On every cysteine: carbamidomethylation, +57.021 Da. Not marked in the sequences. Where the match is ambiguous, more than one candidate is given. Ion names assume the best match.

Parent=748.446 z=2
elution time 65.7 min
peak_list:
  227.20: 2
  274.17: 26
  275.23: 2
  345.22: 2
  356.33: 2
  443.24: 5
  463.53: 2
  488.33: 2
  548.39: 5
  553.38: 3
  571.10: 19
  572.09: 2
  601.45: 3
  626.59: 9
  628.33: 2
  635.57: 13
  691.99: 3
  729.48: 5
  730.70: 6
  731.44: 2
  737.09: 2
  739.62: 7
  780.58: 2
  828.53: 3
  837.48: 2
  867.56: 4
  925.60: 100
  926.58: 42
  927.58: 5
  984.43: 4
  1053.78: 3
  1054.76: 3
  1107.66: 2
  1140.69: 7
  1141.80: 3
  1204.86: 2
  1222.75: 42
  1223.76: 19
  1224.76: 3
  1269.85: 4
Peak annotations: {"y2": 274.17, "y4": 488.33, "y5": 601.45, "y6": 729.48, "y7": 828.53, "y8": 925.60, "y8^2": 463.53, "y9": 1053.78, "y10": 1140.69, "y10^2": 571.10, "y11": 1269.85, "y11^2": 635.57, "y12^2": 691.99, "b2": 227.20, "b3": 356.33, "b4": 443.24, "b10": 1107.66, "b11": 1222.75, "y11-H2O^2": 626.59, "b5-H2O": 553.38, "b11-H2O": 1204.86, "a8": 867.56, "y8 13C": 926.58, "y9 13C": 1054.76, "y10 13C": 1141.80, "b11 13C": 1223.76}
Assignment: LLESKPVQIVDVR [99%]
PTMs: none
Backbone bonds with an ion: 11 of 12
Organism: Staphylococcus aureus
Measured neutral mass: 1494.877 Da

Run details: Source organism: Staphylococcus aureus subsp. aureus str. Newman. Sample details: strain: Newman; material: cells; medium: chemically defined medium without methionine; treatment: methionine addition after methionine deprivation; dose: 10 mM methionine; time: 60 min after methionine addition; method: Orbitrap Elite, label-free. The digest was prepared with trypsin. Fragmentation mode: CID. MS2 resolution: low (0.5 m/z tolerance).